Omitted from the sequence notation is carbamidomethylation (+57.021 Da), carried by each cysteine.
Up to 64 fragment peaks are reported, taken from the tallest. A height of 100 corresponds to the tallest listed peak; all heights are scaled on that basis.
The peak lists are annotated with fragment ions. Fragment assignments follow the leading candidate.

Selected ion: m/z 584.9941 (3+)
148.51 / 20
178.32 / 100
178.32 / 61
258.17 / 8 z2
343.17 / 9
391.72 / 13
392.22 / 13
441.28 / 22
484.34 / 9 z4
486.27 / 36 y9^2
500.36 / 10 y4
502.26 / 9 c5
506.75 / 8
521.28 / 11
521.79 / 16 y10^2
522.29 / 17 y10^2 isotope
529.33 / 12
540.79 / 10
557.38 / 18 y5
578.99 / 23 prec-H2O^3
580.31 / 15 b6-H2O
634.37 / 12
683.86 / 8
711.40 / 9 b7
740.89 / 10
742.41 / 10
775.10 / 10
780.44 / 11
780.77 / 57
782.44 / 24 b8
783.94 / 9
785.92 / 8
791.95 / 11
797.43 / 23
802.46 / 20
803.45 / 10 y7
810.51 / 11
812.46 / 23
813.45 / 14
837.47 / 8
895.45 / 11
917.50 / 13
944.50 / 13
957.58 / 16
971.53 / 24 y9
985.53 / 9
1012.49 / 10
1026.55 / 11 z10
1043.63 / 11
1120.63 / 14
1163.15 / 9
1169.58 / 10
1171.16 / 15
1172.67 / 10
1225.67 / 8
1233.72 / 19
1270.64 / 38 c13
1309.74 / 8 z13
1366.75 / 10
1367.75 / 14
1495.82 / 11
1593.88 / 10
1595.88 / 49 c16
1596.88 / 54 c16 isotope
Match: EALNGLIAPADMGLIVR
Confidence: 0.99
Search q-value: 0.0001

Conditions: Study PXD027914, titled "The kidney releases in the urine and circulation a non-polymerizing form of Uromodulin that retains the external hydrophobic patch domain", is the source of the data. The sample: organism: Homo sapiens; method: Orbitrap Fusion Lumos, trypsin digest, EThcD. The protease here was trypsin. Fragmentation was carried out by EThcD.